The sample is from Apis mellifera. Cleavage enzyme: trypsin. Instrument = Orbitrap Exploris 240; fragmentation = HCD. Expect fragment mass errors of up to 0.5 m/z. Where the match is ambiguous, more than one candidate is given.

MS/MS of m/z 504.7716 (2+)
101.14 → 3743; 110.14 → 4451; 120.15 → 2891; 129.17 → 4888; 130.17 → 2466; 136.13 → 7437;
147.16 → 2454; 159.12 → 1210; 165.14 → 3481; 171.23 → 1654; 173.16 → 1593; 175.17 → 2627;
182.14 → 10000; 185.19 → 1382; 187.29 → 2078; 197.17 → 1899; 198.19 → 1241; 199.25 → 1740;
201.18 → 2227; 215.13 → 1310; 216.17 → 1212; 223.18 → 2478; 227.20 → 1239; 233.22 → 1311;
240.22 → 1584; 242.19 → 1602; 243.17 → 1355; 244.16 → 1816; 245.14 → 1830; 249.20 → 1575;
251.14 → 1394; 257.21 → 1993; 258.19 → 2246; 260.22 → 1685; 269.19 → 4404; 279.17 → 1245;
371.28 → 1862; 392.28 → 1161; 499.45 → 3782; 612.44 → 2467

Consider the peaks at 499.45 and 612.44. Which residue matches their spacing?
Observed 112.99, residue mass 113.08, matched to leucine or isoleucine (L/I).

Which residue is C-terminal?
Y (tyrosine).

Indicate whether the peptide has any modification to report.
Nope.

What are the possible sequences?
KQELLQSY
Match probability: 99%
Also possible: none in contention

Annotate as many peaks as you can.
101.14	a1
136.13	immonium Y
182.14	y1
240.22	b2-NH3
251.14	y2-H2O
257.21	b2
269.19	y2
499.45	b4
612.44	b5

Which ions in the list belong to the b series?
b2, b4 and b5.